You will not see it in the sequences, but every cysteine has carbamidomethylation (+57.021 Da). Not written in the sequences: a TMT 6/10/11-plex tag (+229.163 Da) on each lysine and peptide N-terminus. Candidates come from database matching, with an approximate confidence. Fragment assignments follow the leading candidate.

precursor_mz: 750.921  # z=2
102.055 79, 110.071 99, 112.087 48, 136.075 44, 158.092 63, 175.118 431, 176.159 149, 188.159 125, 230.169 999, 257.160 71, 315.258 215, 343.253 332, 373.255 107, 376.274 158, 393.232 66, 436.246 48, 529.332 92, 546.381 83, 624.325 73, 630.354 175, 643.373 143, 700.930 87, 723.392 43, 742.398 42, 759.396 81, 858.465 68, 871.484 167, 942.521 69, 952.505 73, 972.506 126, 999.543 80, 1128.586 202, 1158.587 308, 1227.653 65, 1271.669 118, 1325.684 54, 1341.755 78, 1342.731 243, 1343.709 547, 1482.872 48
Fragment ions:
- 102.06: imm(E)
- 112.09: imm(R-NH3)
- 158.09: y1-NH3
- 175.12: y1
- 230.17: cleaved tag
- 257.16: y2-NH3
- 315.26: a1
- 343.25: b1
- 373.26: y3
- 529.33: b2
- 630.35: y6
- 643.37: b3
- 759.40: y7
- 858.47: y8
- 871.48: b5
- 942.52: b6
- 972.51: y9
- 999.54: b7
- 1128.59: b8
- 1158.59: y10
- 1227.65: b9
Match: LWNVEAGEVVR (99%)
Modified residues: only the fixed ones | Theoretical neutral mass: 1499.8299 Da | Matched intensity: 64% | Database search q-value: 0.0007 | Precursor neutral mass: 1499.827 Da

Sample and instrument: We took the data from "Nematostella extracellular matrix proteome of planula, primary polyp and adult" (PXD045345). The sample analysed here came from Nematostella vectensis. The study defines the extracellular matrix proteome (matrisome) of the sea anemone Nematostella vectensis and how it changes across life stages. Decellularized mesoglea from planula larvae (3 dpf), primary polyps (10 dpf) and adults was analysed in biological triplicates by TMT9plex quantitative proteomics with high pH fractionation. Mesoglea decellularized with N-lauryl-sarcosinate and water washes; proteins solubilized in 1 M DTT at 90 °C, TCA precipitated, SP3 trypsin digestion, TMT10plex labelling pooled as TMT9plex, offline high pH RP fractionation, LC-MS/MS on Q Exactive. Sample details: material: decellularized mesoglea (extracellular matrix). Digestion of the proteins employed trypsin. Measurements were performed with Q Exactive as the instrument.